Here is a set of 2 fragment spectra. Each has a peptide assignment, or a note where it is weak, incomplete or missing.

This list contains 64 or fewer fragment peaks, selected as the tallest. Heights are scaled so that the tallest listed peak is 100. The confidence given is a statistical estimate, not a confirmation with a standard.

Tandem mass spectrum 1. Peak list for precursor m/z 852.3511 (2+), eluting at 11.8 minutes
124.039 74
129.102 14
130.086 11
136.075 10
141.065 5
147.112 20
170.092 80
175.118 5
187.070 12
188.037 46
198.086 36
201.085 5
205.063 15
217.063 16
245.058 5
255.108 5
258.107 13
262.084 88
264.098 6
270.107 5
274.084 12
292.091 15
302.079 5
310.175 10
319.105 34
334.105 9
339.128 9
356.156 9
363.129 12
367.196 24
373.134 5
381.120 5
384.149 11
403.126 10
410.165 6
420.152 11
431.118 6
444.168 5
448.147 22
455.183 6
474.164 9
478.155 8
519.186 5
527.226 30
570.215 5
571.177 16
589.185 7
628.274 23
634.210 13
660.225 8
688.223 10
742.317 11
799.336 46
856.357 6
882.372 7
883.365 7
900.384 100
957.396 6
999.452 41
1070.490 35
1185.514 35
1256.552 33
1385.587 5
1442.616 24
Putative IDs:
1. [Carbamidomethyl]-GM[Oxidation]GEADAVTGNTC[Carbamidomethyl]GYK 75%
Measured neutral mass: 1702.688 Da
What each peak is: 147.112 = y1; 310.175 = y2; 367.196 = y3; 527.226 = y4; 628.274 = y5; 742.317 = y6; 799.336 = y7; 900.384 = y8; 999.452 = y9; 1070.490 = y10; 1185.514 = y11; 1256.552 = y12; 1385.587 = y13; 1442.616 = y14; 262.084 = b2; 319.105 = b3; 448.147 = b4; 519.186 = b5; 634.210 = b6; 129.102 = y1-H2O; 130.086 = y1-NH3; 882.372 = y8-H2O; 883.365 = y8-NH3; 198.086 = b2-CH4SO; 255.108 = b3-CH4SO; 384.149 = b4-CH4SO; 570.215 = b6-CH4SO; 420.152 = a4; 187.070 = internal GE; 201.085 = internal EA; 205.063 = internal M[Oxidation]G; 258.107 = internal GEA; 334.105 = internal M[Oxidation]GE; 373.134 = internal GEAD; 381.120 = internal C[Carbamidomethyl]GY; 136.075 = Y immonium

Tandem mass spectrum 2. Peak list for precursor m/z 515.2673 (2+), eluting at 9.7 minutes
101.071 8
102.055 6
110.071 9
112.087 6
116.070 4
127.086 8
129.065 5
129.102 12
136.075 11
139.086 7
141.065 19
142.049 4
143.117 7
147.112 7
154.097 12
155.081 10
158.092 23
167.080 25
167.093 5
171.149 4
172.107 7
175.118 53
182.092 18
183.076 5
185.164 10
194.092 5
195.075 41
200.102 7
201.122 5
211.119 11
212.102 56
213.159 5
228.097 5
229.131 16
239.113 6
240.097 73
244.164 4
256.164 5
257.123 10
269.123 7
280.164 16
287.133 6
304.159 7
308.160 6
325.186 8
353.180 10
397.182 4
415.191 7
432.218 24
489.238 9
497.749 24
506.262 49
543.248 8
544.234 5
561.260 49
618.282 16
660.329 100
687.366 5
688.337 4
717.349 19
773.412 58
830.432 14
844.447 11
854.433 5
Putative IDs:
1. [Carbamidomethyl]-QAIVEQER 70%
Measured neutral mass: 1028.520 Da
What each peak is: 175.118 = y1; 304.159 = y2; 432.218 = y3; 561.260 = y4; 660.329 = y5; 773.412 = y6; 844.447 = y7; 257.123 = b2; 287.133 = y2-NH3; 415.191 = y3-NH3; 543.248 = y4-H2O; 544.234 = y4-NH3; 239.113 = b2-H2O; 240.097 = b2-NH3; 353.180 = b3-NH3; 158.092 = a1; 229.131 = a2; 506.262 = precursor-H2O++; 185.164 = internal IV-CO; 213.159 = internal IV; 101.071 = Q immonium; 102.055 = E immonium; 112.087 = R-NH3 immonium

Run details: Protein cleavage by trypsin. Mass spectrometer Q Exactive HF, fragmentation HCD.